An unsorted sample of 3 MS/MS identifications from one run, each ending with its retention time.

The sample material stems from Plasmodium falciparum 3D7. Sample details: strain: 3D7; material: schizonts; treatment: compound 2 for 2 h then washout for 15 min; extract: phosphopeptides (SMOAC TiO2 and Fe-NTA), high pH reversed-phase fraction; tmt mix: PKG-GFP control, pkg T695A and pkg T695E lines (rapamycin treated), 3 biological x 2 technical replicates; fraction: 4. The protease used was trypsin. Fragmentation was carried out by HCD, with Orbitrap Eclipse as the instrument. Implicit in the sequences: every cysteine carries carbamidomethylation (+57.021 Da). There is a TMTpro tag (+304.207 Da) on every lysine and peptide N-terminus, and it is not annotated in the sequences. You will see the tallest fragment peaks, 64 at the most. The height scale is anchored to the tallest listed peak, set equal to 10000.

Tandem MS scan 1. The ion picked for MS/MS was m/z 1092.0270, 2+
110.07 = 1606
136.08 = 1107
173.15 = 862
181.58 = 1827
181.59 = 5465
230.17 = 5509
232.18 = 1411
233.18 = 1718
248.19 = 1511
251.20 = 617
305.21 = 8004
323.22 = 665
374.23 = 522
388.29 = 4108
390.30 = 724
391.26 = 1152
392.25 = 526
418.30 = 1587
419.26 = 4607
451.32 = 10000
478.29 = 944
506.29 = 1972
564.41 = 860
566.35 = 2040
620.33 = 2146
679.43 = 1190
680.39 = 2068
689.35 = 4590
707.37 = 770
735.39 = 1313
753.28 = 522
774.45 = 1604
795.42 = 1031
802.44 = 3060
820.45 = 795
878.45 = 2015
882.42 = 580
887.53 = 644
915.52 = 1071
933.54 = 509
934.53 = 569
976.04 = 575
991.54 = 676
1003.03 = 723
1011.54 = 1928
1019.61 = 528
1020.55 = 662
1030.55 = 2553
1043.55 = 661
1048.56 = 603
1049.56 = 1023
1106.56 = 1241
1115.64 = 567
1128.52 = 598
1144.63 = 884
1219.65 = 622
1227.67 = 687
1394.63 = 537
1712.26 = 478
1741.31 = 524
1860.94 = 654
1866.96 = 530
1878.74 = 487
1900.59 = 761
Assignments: cleaved tag at 305.21; a1 at 391.26; b1 at 419.26; y1 at 451.32; a2 at 478.29; b2 at 506.29; y2 at 566.35; b3 at 620.33; y3 at 680.39; b4-H3PO4 at 689.35; y4 at 795.42; b5-H3PO4 at 802.44; y5-CH4SO at 878.45; b6-H3PO4 at 915.52; y6-CH4SO at 991.54; b7-H3PO4 at 1030.55; y7-CH4SO at 1106.56; b7 at 1128.52; y8-CH4SO at 1219.65
Candidate sequences: {"NSNS[+79.9663]IIDIM[+15.9949]DNDK": "99%"}
RT: 81.6 min

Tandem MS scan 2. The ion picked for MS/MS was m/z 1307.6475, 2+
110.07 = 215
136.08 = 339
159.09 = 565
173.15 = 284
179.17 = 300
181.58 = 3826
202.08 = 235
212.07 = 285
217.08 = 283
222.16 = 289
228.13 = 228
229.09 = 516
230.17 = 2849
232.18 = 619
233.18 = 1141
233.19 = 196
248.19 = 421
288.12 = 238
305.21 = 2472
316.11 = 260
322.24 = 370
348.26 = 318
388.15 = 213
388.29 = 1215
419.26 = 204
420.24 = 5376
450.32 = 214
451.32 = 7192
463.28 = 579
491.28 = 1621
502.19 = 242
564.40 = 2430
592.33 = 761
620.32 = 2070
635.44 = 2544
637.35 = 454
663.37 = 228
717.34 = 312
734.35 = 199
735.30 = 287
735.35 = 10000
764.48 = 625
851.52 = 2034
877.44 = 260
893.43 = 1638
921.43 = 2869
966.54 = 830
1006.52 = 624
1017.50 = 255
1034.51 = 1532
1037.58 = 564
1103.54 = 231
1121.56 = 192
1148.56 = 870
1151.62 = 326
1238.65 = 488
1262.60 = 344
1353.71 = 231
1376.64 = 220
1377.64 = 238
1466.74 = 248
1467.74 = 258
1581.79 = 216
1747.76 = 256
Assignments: immonium W at 159.09; int. NS at 202.08; int. SE at 217.08; int. LN at 228.13; int. NN at 229.09; int. SEA at 288.12; cleaved tag at 305.21; int. AED at 316.11; int. SNAD at 388.15; b1 at 420.24; y1 at 451.32; a2 at 463.28; b2 at 491.28; int. AEDW at 502.19; y2 at 564.40; a3 at 592.33; b3 at 620.32; y3 at 635.44; b4-H2O at 717.34; b4 at 735.35; y4 at 764.48; y5 at 851.52; a5 at 893.43; b5 at 921.43; y6 at 966.54; a6 at 1006.52; b6 at 1034.51; y7 at 1037.58; b7 at 1148.56; y8 at 1151.62; y9 at 1238.65; b8 at 1262.60; b9 at 1376.64; b9 M+1 at 1377.64; y11 at 1466.74; y11 M+1 at 1467.74
Candidate sequences: {"DAEDWLNNNSNADSEALK": "99%"}
RT: 92.3 min

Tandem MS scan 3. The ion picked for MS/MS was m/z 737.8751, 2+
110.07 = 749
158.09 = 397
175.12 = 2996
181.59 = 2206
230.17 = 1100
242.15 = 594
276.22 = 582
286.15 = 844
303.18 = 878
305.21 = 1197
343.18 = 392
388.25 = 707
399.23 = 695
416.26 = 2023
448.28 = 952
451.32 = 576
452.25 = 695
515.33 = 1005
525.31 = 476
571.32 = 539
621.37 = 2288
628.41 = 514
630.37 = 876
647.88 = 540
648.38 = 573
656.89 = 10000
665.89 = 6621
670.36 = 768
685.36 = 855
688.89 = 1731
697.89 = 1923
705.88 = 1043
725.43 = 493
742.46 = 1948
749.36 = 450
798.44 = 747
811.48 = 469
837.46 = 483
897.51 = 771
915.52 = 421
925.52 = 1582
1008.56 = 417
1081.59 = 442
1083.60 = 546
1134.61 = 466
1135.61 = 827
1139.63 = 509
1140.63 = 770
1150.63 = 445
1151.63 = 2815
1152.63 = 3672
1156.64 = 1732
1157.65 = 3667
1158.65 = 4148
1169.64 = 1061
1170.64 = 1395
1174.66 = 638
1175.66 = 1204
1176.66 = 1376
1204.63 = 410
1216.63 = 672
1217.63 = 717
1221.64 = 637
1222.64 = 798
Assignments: y1-NH3 at 158.09; y1 at 175.12; y2-NH3 at 286.15; y2 at 303.18; cleaved tag at 305.21; y3-NH3 at 399.23; y3 at 416.26; b1 at 452.25; y4 at 515.33; y5 at 628.41; precursor-H3PO4++ at 688.89; precursor-CH4SO++ at 705.88; y6-NH3 at 725.43; y6 at 742.46; b4-H3PO4 at 749.36; y7-H3PO4 at 811.48; y8-H3PO4 at 925.52
Candidate sequences: {"M[+15.9949]NS[+79.9663]NLVLQR": "99%"}
RT: 53.5 min